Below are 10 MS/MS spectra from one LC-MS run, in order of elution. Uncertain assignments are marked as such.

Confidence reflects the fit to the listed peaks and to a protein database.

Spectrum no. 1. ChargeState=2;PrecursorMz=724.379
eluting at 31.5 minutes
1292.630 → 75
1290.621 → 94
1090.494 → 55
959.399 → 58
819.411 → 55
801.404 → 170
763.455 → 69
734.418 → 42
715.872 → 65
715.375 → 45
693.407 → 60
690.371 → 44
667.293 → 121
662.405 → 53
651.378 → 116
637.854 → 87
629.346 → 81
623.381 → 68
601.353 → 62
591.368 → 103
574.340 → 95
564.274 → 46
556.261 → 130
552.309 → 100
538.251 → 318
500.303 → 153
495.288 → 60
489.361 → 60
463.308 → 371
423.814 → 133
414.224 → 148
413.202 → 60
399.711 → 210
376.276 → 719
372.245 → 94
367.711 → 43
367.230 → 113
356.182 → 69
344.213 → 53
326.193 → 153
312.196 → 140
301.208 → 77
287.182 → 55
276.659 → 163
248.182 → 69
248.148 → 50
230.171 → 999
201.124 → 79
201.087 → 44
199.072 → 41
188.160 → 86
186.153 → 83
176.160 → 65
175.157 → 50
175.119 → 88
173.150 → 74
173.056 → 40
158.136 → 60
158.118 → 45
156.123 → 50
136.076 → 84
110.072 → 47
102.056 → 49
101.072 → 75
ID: [TMT6plex]-AAQEEYIK[TMT6plex] plus a calcium ion in place of two protons (+37.947 Da), site not determined - 0.90
Identified fragments:
101.07 immonium Q
102.06 immonium E
136.08 immonium Y
230.17 whole tag
301.21 b1
372.25 b2
376.28 y1
489.36 y2
500.30 b3
601.35 a4
629.35 b4
715.38 parent-H2O^2
715.87 parent-NH3^2
801.40 y4-H2O
819.41 y4
959.40 b6

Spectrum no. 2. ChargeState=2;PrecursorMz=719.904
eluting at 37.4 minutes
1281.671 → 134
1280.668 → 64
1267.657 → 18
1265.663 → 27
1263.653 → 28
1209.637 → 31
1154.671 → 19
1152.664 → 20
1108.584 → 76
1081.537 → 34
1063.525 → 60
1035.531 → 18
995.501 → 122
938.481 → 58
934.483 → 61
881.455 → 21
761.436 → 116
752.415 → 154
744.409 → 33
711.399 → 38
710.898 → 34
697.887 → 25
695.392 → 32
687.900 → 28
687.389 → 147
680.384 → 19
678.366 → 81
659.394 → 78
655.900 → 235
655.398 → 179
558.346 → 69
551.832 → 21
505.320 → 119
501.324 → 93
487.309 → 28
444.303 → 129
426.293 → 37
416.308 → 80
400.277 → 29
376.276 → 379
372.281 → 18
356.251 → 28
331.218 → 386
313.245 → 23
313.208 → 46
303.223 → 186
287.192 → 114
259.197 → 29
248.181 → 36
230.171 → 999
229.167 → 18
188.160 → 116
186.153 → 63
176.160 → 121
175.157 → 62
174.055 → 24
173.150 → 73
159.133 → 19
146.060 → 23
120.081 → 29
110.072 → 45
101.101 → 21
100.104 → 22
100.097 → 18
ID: [TMT6plex]-TLGGEGW[Trp->Kynurenin]EK[TMT6plex] - 0.90
Formula: C58[13C]8H105N13[15N]2O20
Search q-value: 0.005
Identified fragments:
230.17 whole tag
303.22 a1
331.22 b1
376.28 y1
416.31 a2
426.29 b2-H2O
444.30 b2
487.31 y2-H2O
501.32 b3
505.32 y2
558.35 b4
659.39 a5
678.37 y3-NH3
687.39 b5
695.39 y3
710.90 parent-H2O^2
711.40 parent-H2O^2 iso1
744.41 b6
752.42 y4
881.46 y5
934.48 b7
938.48 y6
995.50 y7
1035.53 a8
1063.53 b8
1108.58 y8

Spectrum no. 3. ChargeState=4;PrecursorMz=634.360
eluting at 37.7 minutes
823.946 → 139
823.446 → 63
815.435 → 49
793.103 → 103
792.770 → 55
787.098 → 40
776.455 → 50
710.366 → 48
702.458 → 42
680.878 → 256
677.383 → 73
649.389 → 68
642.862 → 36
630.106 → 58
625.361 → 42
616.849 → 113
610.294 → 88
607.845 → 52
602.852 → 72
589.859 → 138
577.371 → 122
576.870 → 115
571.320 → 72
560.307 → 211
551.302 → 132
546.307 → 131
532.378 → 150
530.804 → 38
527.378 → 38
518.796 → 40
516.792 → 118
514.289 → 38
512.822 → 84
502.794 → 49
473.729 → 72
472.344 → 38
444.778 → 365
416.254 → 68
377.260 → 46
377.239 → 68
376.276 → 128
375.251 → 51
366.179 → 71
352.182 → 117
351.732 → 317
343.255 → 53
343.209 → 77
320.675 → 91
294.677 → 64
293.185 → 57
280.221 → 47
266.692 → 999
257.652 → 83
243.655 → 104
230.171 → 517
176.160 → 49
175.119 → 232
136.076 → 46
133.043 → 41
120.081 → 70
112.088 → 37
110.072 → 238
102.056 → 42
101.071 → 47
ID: [TMT6plex]-K[TMT6plex]DESNSIQLGDLAGN[Deamidated]K[TMT6plex]R as its M+1 isotope - 0.90
Formula: C99[13C]12H188N27[15N]3O36
Identified fragments:
101.07 immonium Q
102.06 immonium E
112.09 immonium R-NH3
175.12 y1
230.17 whole tag
266.69 y2^2
351.73 b2^2
416.25 b3^2
444.78 y6^2
516.79 b5^2
530.80 y8^2
532.38 y2
551.30 b6-H2O^2
560.31 b6^2
607.85 b7-H2O^2
616.85 b7^2
642.86 y10-NH3^2
680.88 b8^2
702.46 b2
823.45 b11^2
823.95 b11^2 iso1

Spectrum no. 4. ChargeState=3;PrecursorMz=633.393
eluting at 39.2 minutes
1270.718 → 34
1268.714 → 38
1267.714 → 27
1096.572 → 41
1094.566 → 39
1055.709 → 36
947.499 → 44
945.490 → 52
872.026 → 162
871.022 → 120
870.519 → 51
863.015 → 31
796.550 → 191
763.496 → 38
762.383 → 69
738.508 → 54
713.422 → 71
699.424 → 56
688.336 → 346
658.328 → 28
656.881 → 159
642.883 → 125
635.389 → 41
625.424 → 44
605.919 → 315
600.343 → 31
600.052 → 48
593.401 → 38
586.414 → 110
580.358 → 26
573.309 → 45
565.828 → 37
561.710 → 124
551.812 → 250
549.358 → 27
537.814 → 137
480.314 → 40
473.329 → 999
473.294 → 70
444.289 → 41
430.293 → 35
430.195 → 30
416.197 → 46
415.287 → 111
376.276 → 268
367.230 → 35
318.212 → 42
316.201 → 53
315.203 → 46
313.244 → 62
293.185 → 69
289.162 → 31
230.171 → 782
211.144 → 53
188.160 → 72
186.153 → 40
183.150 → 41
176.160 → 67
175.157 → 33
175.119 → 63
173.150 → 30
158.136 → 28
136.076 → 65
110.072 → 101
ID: [TMT6plex]-DK[Succinyl]DGK[TMT6plex]PLLPK[TMT6plex] - 0.85
Formula: C78[13C]12H151N16[15N]3O24
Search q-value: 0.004
Identified fragments:
183.15 int(PL-CO)
211.14 int(PL)
230.17 whole tag
376.28 y1
415.29 int(GK[TMT6plex])
473.33 y2
551.81 b5^2
573.31 b2
586.41 y3
600.34 b6^2
605.92 y7^2
625.42 int(GK[TMT6plex]PL)
656.88 b7^2
688.34 b3
713.42 b8^2
796.55 y5

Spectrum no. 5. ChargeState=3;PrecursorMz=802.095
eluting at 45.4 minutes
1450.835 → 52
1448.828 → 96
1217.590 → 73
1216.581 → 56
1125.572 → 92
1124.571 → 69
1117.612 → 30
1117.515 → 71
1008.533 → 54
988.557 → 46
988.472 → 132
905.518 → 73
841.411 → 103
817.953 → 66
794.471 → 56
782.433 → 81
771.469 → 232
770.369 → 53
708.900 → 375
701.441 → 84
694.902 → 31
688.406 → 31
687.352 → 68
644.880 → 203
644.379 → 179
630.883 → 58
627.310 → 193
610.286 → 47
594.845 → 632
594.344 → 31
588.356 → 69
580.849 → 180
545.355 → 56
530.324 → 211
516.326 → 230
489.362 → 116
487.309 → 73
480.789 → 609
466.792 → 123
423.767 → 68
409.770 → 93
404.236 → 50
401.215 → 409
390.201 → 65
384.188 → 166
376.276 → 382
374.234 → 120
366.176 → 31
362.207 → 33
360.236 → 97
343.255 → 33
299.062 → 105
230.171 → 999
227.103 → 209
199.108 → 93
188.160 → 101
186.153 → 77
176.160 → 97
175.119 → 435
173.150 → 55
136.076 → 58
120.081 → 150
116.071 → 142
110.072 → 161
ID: [TMT6plex]-C[Carbamidomethyl]K[TMT6plex]VNVEVEFAE[Methyl]PEPER - 0.90
Formula: C100[13C]8H172N24[15N]2O33S
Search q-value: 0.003
Identified fragments:
120.08 immonium F
175.12 y1
199.11 int(PE-CO)
227.10 int(PE)
230.17 whole tag
362.21 a1
374.23 b2^2
384.19 y3-NH3
390.20 b1
401.22 y3
423.77 b3^2
480.79 b4^2
530.32 b5^2
594.85 b6^2
610.29 y5-NH3
627.31 y5
644.38 b7^2
644.88 b7^2 iso1
708.90 b8^2
770.37 y6
782.43 b9^2
817.95 b10^2
841.41 y7
988.47 y8
1117.52 y9
1216.58 y10
1217.59 y10 iso1

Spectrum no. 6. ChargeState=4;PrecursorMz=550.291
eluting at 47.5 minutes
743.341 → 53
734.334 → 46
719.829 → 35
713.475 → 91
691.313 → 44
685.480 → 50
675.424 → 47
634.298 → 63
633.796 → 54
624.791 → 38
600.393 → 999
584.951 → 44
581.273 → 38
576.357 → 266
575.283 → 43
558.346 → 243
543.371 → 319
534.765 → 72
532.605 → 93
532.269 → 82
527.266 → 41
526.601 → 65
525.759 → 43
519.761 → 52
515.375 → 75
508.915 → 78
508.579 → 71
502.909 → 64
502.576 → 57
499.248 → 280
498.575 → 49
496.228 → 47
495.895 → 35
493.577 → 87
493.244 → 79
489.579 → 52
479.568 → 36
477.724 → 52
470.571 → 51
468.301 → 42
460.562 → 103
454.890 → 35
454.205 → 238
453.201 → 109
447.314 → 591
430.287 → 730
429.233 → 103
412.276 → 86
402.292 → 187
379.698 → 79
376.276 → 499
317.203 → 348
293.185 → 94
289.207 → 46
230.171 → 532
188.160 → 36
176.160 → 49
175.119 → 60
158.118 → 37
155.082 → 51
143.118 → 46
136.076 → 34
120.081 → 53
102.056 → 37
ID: [TMT6plex]-SLLGLSNSEPNGSVEAK[TMT6plex] with a calcium ion in place of two protons (+37.947 Da); the site is not settled - 0.90
Identified fragments:
102.06 immonium E
230.17 whole tag
289.21 a1
317.20 b1
376.28 y1
402.29 a2
412.28 b2-H2O
430.29 b2
447.31 y2
515.38 a3
543.37 b3
558.35 y3-H2O
576.36 y3
600.39 b4
633.80 y10-H2O^2
634.30 y10-H2O^2 iso1
675.42 y4
685.48 a5
691.31 y11-NH3^2
713.48 b5
734.33 y12-H2O^2
743.34 y12^2

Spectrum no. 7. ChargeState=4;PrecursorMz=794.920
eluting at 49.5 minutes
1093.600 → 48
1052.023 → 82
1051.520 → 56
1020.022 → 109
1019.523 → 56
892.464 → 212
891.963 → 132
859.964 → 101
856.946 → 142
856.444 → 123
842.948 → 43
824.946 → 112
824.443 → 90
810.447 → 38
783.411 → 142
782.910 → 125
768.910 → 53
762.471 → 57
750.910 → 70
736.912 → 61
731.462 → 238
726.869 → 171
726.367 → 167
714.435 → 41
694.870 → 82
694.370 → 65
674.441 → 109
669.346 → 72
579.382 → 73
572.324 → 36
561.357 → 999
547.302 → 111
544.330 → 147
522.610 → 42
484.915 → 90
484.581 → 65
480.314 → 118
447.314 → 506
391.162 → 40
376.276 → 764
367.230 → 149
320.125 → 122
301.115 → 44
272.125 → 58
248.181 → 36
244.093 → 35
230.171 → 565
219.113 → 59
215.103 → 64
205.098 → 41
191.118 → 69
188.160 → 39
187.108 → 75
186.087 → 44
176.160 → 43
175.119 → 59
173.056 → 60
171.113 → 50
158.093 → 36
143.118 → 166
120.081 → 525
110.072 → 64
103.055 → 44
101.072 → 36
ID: [TMT6plex]-HLVGGERDPM[Oxidation]NLFAFGDVDGAGINAK[TMT6plex] as its M+2 isotope - 0.90; [TMT6plex]-HLVGGERDP[Oxidation]MNLFAFGDVDGAGINAK[TMT6plex] as its M+2 isotope - 0.10
These differ only in where the modification sits.
Formula: C134[13C]8H222N36[15N]2O42S
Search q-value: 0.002
Identified fragments (best match):
110.07 immonium H
120.08 immonium F
143.12 int(GI-CO)
158.09 int(NA-CO)
171.11 int(GI)
173.06 int(GD)
186.09 int(NA)
187.11 int(DV-CO)
191.12 int(FA-CO)
205.10 int(FG)
215.10 int(DV)
219.11 int(FA)
230.17 whole tag
244.09 int(GGE)
272.13 int(GDV)
301.12 int(DGAG)
320.13 int(FGD)
367.23 b1
376.28 y1
391.16 int(AFGD)
447.31 y2
480.31 b2
484.58 b11^3
484.92 b11^3 iso1
544.33 y3-NH3
547.30 b8^2
561.36 y3
579.38 b3
669.35 b10^2
674.44 y4
714.44 y5-NH3
726.37 b11^2
726.87 b11^2 iso1
731.46 y5
782.91 b12^2
783.41 b12^2 iso1
856.44 b13^2
856.95 b13^2 iso1
891.96 b14^2
892.46 b14^2 iso1
1051.52 b17^2
1052.02 b17^2 iso1
1093.60 b8

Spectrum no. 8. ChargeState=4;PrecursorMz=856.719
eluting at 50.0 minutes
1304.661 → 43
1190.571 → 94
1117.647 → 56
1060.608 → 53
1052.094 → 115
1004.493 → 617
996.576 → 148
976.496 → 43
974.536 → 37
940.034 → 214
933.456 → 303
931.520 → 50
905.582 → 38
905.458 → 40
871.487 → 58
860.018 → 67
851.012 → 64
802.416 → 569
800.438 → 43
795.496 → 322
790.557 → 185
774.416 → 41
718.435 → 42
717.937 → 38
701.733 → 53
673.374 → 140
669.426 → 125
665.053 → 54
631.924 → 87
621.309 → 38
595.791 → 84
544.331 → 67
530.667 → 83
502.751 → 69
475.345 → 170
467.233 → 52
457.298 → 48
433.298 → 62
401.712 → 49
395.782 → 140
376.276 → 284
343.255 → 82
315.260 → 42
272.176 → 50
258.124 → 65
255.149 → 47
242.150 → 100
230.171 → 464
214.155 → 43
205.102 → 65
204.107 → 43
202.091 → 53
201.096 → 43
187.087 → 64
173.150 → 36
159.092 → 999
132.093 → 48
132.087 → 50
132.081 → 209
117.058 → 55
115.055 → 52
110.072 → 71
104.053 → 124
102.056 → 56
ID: [TMT6plex]-IGGSEEMAWLQIC[Carbamidomethyl]EPTEK[TMT6plex]DK[TMT6plex]GK[TMT6plex] as its M+1 isotope - 0.99
Formula: C139[13C]16H252N32[15N]4O45S2
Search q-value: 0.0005
Identified fragments:
102.06 immonium E
104.05 immonium M
159.09 immonium W
214.16 int(LQ-CO)
230.17 whole tag
242.15 int(LQ)
258.12 int(AW)
315.26 a1
343.26 b1
376.28 y1
395.78 y3^2
433.30 y2
457.30 b3
530.67 y8^3
544.33 b4
631.92 y5^2
673.37 b5
774.42 a6
790.56 y3
795.50 y8^2
800.44 int(PTEK[TMT6plex]D)
802.42 b6
851.01 y9-H2O^2
860.02 y9^2
905.46 a7
905.58 y4
931.52 y10-NH3^2
933.46 b7
940.03 y10^2
976.50 a8
996.58 y11^2
1004.49 b8
1052.09 y12-NH3^2
1060.61 y12^2
1190.57 b9

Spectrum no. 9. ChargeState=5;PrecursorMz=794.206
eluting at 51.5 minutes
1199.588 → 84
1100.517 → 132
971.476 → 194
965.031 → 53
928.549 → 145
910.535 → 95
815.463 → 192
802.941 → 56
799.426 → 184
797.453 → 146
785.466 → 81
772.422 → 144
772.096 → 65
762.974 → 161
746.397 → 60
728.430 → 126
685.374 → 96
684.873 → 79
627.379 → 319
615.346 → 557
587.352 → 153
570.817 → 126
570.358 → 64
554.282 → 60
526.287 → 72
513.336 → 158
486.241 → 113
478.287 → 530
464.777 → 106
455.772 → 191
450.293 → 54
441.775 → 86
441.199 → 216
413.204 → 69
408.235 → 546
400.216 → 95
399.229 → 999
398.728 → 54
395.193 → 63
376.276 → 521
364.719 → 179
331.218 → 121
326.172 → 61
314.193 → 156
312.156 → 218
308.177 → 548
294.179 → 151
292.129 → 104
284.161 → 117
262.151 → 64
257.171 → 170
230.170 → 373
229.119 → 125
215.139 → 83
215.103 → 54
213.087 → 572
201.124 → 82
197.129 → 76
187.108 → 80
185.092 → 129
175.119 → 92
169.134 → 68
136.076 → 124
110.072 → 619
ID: [TMT6plex]-TFHLSLPDVELTSPVSSHAEYQVVEGDGDGGHK[TMT6plex] as its M+1 isotope - 0.98
Formula: C169[13C]8H271N43[15N]2O58
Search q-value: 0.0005
Identified fragments:
110.07 immonium H
136.08 immonium Y
169.13 int(PV-CO)
185.09 int(SP)
187.11 int(VS)
197.13 int(PV)
201.12 int(LS)
213.09 int(PD)
215.10 int(DV)
215.14 int(LT)
229.12 int(VE)
230.17 whole tag
257.17 y2^2
284.16 int(SPV)
292.13 int(YQ)
308.18 b3^2
312.16 int(PDV)
314.19 y4^2
326.17 int(LPD)
331.22 b1
364.72 b4^2
376.28 y1
399.23 b5-H2O^2
400.22 y6^2
408.24 b5^2
413.20 int(SLPD)
441.20 int(PDVE)
450.29 a2
455.77 b6-H2O^2
464.78 b6^2
478.29 b2
486.24 y8^2
513.34 y2
554.28 int(PDVEL)
570.36 y3
570.82 b8^2
587.35 a3
615.35 b3
627.38 y4
684.87 b10^2
685.37 b10^2 iso1
728.43 b4
797.45 b5-H2O
799.43 y6
815.46 b5
910.54 b6-H2O
928.55 b6
971.48 y8
1100.52 y9
1199.59 y10

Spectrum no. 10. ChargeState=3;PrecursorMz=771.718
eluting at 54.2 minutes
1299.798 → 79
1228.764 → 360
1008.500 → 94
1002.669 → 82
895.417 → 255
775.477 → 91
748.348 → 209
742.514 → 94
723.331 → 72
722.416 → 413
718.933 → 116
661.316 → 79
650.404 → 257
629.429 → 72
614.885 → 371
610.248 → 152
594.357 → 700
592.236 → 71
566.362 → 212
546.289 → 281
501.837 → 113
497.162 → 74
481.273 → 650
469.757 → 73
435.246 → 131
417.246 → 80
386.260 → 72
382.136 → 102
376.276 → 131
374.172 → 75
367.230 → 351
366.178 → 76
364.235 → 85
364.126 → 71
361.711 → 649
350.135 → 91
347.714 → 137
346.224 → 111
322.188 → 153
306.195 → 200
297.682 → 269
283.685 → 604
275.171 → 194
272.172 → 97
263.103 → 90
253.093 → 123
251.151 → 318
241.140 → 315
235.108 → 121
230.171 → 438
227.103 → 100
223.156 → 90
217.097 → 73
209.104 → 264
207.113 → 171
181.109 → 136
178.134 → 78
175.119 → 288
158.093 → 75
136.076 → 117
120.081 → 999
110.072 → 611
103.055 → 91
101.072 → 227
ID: [TMT6plex]-HNIQFSSFDIFSDEE[Methyl]VR - 0.80; [TMT6plex]-HNIQFSSFDIFSDE[Methyl]EVR - 0.05
These differ only in where the modification sits.
Identified fragments (best match):
101.07 immonium Q
110.07 immonium H
120.08 immonium F
158.09 y1-NH3
175.12 y1
207.11 int(FS-CO)
217.10 int(FS-H2O)
230.17 whole tag
235.11 int(FS)
241.14 b2^2
263.10 int(FD)
297.68 b3^2
350.14 int(SFD)
361.71 b4^2
367.23 b1
417.25 y3
435.25 b5^2
469.76 b6-H2O^2
481.27 b2
546.29 y4
566.36 a3
594.36 b3
661.32 y5
722.42 b4
748.35 y6
895.42 y7
1008.50 y8

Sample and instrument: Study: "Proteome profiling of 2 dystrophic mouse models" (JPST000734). Derived from Mus musculus. Sample conditions: strain: C57BL/6 background; material: tibialis anterior muscle; health: mixed: healthy and Duchenne muscular dystrophy models; time: 16 weeks of age; multiplexed genotypes: wild type, mdx, mdx52 (3 mice each); fraction: IEF fraction 56. The sample was digested using trypsin. Instrument: Q Exactive (fragmentation by HCD).